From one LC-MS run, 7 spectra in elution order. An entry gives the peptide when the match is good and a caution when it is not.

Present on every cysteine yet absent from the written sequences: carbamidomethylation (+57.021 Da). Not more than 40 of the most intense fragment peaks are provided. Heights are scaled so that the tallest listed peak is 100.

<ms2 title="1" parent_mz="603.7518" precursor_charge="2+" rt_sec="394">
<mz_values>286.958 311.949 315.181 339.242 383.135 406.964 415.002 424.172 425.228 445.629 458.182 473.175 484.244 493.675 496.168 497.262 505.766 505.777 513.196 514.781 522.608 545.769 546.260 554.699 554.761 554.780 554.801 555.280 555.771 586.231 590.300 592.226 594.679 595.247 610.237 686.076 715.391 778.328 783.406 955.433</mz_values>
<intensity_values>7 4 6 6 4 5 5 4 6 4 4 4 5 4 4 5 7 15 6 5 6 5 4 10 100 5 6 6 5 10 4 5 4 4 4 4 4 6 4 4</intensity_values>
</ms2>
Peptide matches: {"ARS(ph)QSVS(ph)PSK": "possible", "ARS(ph)QS(ph)VSPSK": "unlikely", "ARSQS(ph)VS(ph)PSK": "unlikely", "ARS(ph)QSVSPS(ph)K": "unlikely"}
Same sequence; the site is what is uncertain.
Protein's organism: Homo sapiens
Interpreted peaks under the best match: 554.761 -> parent-H3PO4++; 778.328 -> b7-H3PO4; 425.228 -> b4-H3PO4; 592.226 -> b5-H2O; 595.247 -> parent-NH3++; 610.237 -> b5

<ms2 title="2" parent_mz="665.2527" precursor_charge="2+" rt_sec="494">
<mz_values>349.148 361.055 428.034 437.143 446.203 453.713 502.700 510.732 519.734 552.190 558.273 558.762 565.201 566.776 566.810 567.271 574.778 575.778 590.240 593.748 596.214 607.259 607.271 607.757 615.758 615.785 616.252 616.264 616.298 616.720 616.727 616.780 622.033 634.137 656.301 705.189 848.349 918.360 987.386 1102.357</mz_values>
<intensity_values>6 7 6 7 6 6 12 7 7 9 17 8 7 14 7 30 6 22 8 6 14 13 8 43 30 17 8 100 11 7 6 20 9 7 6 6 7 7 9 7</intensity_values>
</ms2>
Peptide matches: {"LNSS(ph)NSAS(ph)PHR": "possible", "LNS(ph)SNSAS(ph)PHR": "unlikely", "LNSSNS(ph)AS(ph)PHR": "unlikely"}
Same sequence; the site is what is uncertain.
Protein's organism: Homo sapiens
Interpreted peaks under the best match: 616.264 -> parent-H3PO4++; 596.214 -> b5; 502.700 -> y9-H3PO4++; 1102.357 -> y9; 848.349 -> y7; 656.301 -> b7-H3PO4

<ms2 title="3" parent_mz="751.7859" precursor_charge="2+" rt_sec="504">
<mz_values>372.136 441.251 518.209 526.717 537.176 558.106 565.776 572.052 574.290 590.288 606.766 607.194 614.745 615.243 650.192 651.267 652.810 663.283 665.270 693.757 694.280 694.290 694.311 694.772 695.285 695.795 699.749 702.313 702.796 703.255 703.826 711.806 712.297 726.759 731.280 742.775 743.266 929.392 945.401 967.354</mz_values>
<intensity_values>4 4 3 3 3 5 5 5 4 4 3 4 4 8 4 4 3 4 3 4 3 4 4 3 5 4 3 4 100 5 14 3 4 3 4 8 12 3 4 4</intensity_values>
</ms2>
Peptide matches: {"NCDQVGRDS(ph)EDK": "probable"}
Share of listed intensity explained: 47%
Protein's organism: Homo sapiens
Interpreted peaks: 702.796 -> parent-H3PO4++; 743.266 -> parent-NH3++; 742.775 -> parent-H2O++; 945.401 -> b8; 614.745 -> y10++; 694.772 -> y11++

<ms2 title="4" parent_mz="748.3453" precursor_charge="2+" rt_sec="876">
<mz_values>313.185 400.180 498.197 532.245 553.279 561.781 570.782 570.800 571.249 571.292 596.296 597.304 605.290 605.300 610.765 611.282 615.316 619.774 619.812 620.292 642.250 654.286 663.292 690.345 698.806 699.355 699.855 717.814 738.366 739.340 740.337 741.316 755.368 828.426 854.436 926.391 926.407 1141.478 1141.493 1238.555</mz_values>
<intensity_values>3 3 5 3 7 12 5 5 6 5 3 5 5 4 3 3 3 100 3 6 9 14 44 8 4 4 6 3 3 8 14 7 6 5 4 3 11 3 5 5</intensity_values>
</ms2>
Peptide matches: {"VASPSQGQVGSSS(ph)PK": "probable", "VASPSQGQVGSS(ph)SPK": "unlikely"}
Same sequence; the site is what is uncertain.
Share of listed intensity explained: 69%
Protein's organism: Homo sapiens
Interpreted peaks under the best match: 619.774 -> y12++; 663.292 -> y13++; 654.286 -> y13-H2O++; 642.250 -> y6; 739.340 -> parent-H2O++; 741.316 -> y7; 571.249 -> y11++; 755.368 -> b8; 699.855 -> parent-H3PO4++ isotope; 570.782 -> y12-H3PO4++; 828.426 -> y9-H3PO4; 498.197 -> y4; 1141.493 -> y11; 698.806 -> y14++; 699.355 -> parent-H3PO4++; 854.436 -> b9; 400.180 -> internal SPSQ; 313.185 -> y3-H3PO4; 610.765 -> y12-H2O++; 926.391 -> y9

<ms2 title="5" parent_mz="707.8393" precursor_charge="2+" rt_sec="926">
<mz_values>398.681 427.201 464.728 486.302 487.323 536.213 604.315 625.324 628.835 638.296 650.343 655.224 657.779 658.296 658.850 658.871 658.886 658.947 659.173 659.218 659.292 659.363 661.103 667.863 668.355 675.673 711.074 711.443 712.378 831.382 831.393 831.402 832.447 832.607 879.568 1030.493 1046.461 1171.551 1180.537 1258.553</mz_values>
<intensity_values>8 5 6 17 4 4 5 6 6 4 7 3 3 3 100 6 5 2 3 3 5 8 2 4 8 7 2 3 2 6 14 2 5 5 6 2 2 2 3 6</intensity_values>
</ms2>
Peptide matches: {"RSATSTSAS(ph)PTLR": "possible", "RSATS(ph)TSASPTLR": "unlikely", "RS(ph)ATSTSASPTLR": "unlikely", "RSATSTS(ph)ASPTLR": "unlikely"}
Same sequence; the site is what is uncertain.
Protein's organism: Homo sapiens
Interpreted peaks under the best match: 658.850 -> parent-H3PO4++; 486.302 -> y4; 831.393 -> b9-H3PO4; 464.728 -> b10-H3PO4++; 1258.553 -> y12; 604.315 -> b6; 1171.551 -> y11

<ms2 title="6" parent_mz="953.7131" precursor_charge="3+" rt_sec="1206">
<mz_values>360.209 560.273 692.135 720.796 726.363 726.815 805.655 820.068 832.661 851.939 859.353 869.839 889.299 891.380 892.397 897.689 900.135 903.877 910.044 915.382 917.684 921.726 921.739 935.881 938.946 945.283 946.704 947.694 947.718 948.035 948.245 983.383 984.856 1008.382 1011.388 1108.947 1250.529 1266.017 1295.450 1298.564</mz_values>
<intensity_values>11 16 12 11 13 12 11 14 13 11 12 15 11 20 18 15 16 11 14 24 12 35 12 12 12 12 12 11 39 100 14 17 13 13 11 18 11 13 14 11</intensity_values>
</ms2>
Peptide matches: {"ETDSLSDEVTHNSNQNNSNCSS(ph)PSR": "possible", "ETDSLSDEVTHNSNQNNSNCS(ph)SPSR": "unlikely", "ETDSLSDEVTHNSNQNNSNCSSPS(ph)R": "unlikely", "SSSSSSSSSSSSSSS(ph)SSSSSSSSSSDGRKK": "unlikely"}
Interpreted peaks under the best match: 948.035 -> parent-NH3+++; 983.383 -> y17-NH3++; 1266.017 -> y23-H3PO4++; 947.694 -> parent-H2O+++

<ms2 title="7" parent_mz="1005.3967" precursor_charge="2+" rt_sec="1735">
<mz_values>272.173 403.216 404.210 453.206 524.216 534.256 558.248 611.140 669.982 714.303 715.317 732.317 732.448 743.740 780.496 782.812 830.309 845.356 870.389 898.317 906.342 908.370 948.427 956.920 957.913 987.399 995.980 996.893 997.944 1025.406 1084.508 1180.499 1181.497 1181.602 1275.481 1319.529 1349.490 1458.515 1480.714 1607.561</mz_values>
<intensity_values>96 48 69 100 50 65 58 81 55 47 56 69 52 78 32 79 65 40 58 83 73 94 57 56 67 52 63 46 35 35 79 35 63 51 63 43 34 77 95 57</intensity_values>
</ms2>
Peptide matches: {"SLNSSSSS(ph)PPSS(ph)PTMMPR": "unlikely", "SLNSSSS(ph)SPPSS(ph)PTMMPR": "unlikely", "SLNSSS(ph)SSPPSS(ph)PTMMPR": "unlikely", "SLNSS(ph)SSSPPSS(ph)PTMMPR": "unlikely"}
Same sequence; the site is what is uncertain.
Interpreted peaks under the best match: 272.173 -> y2; 1458.515 -> b14-H2O; 732.317 -> b8-H3PO4; 534.256 -> y4; 830.309 -> b8; 558.248 -> b6-H2O; 1607.561 -> b15; 715.317 -> y6-NH3; 403.216 -> y3; 996.893 -> parent-NH3++; 1180.499 -> y10

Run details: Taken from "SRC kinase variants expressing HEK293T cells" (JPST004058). Organism(s): Homo sapiens. Sample conditions: strain: HEK293T; material: cell lysate; extract: TiO2 phosphopeptide enrichment. The digestion used trypsin.